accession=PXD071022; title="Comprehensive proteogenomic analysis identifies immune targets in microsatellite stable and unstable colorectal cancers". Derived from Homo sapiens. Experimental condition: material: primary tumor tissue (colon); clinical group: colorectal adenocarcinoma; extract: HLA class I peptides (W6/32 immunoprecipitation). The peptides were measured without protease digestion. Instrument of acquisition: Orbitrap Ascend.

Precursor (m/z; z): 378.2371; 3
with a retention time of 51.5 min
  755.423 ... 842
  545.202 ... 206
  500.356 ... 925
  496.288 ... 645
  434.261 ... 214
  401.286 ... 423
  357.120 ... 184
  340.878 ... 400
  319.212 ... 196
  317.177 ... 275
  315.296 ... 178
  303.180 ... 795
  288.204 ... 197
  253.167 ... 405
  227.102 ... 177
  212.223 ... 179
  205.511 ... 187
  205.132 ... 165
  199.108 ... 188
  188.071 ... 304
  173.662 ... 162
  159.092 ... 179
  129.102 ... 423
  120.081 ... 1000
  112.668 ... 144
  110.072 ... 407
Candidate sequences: {"IRPEHVLRL": "confident"}
PTMs: none; Precursor error: +1.6 ppm; Matched intensity: 37%; Backbone bonds with an ion: 4 of 8; From protein: Protein unc-119 homolog B (UNC119B, A6NIH7); Observed mass: 1131.689 Da; Order not fixed by the main ion series: I1-E4, R8-L9
Interpreted peaks: 288.204: y2 +RL; 401.286: y3 +L; 500.356: y4 +V; 319.212: y5(2+) +H; 496.288: b4; 317.177: b5(2+) +H; 253.167: b2-NH3; 110.072: imm H